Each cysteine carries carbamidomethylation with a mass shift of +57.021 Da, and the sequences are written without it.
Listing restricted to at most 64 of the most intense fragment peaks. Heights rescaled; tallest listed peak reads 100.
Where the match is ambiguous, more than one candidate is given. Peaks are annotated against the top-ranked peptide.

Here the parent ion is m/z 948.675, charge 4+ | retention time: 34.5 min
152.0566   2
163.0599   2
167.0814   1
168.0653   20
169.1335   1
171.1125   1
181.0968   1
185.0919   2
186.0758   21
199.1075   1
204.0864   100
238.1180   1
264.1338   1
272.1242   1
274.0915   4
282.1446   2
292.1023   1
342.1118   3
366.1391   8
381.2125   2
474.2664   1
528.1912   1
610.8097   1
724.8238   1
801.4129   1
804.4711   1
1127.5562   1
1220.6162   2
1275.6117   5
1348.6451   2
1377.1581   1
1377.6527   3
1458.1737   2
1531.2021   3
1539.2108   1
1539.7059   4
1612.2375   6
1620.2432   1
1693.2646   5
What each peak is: none
Assignment: not identified
Measured neutral mass: 3790.671 Da

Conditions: The proteins underwent trypsin digestion. Peptides were fragmented with HCD.